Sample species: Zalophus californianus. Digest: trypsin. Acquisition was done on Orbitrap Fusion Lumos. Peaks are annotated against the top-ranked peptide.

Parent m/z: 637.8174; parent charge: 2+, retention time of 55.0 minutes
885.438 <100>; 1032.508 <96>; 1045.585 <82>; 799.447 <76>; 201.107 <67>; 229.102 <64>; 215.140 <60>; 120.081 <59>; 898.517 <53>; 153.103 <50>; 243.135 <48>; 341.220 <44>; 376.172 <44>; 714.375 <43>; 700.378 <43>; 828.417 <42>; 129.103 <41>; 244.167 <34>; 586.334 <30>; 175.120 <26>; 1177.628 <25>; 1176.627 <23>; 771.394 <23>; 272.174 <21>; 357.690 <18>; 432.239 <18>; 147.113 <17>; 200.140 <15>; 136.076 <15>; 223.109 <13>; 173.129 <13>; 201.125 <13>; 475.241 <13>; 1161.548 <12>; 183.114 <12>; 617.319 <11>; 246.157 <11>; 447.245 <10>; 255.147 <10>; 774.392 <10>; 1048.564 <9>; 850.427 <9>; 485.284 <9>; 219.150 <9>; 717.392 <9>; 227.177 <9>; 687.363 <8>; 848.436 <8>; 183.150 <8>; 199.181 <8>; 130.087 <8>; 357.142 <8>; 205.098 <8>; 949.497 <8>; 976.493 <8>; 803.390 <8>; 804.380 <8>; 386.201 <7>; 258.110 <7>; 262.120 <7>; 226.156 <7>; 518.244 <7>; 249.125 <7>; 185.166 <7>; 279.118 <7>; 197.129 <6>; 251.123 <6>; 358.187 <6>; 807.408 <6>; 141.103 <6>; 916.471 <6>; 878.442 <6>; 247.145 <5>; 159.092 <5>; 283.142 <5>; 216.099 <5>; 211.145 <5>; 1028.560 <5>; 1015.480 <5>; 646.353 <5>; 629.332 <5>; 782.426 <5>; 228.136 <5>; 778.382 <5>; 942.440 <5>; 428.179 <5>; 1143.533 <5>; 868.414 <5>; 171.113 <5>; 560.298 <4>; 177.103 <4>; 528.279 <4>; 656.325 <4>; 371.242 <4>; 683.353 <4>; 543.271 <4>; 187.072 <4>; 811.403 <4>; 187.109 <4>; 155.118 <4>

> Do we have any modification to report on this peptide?
No reportable modification.

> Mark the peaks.
y1 (175.120), y2 (246.157), y3 (432.239), y4 (560.298), y5 (617.319), y6 (714.375), y6++ (357.690), y7 (771.394), y7++ (386.201), y8 (828.417), y9 (885.438), y10 (1032.508), y11 (1161.548), b2 (243.135), y4-NH3 (543.271), y9-NH3 (868.414), y10-NH3 (1015.480), y11-H2O (1143.533), a2 (215.140), int. FGG (262.120), int. PGQ (283.142), Imm-F (120.081), Imm-W (159.092)

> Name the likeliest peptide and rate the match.
LEFGGGPGQWAR
Conf.: high, 99%
Also possible: none